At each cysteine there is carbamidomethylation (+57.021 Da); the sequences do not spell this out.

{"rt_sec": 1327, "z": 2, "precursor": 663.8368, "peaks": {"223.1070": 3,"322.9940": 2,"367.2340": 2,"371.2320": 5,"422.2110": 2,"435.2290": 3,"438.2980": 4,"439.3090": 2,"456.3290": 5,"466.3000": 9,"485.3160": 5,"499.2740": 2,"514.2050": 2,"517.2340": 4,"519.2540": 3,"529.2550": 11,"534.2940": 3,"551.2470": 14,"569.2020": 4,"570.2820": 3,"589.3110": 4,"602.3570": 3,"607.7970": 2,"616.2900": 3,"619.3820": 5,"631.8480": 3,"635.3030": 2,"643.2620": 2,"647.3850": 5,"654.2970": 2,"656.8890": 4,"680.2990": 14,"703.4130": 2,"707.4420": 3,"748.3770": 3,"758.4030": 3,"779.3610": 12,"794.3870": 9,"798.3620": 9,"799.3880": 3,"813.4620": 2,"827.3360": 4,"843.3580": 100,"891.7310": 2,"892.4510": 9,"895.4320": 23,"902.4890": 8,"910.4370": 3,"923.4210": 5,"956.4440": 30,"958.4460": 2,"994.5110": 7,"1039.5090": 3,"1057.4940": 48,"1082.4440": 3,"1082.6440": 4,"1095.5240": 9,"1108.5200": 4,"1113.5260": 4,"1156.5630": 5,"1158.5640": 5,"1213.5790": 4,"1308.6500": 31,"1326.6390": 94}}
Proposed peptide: LGVTLYEEM(+15.99)QK, very strong
Modifications: oxidation on M9 | Molecular formula: C58H95N13O20S | Calculated mass: 1325.6537 Da | Intensity explained: 47% | Protein's organism: Phytophthora nicotianae | Precursor neutral mass: 1325.659 Da | Stretches of unproven order: M9-K11
Interpreted peaks: 371.2320 [b4], 422.2110 [y3], 466.3000 [b5-H2O], 529.2550 [y8^2], 551.2470 [y4], 570.2820 [y9-NH3^2], 619.3820 [a6], 647.3850 [b6], 680.2990 [y5], 758.4030 [b7-H2O], 779.3610 [y6-CH4SO], 843.3580 [y6], 892.4510 [y7-CH4SO], 956.4440 [y7], 1057.4940 [y8], 1156.5630 [y9], 1213.5790 [y10]

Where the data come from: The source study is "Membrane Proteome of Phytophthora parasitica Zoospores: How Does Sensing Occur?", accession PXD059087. Organism(s): Phytophthora nicotianae. Recorded for this sample: material: zoospore cell body membrane fraction; time: zoospore stage; medium: V8 liquid medium, then 2% water agar for 7 days, zoospores released in water; extract: membrane-enriched (Mem-PER), SDS-PAGE gel band in-gel tryptic digest. Proteolysis was carried out with trypsin. Source instrument: timsTOF Pro.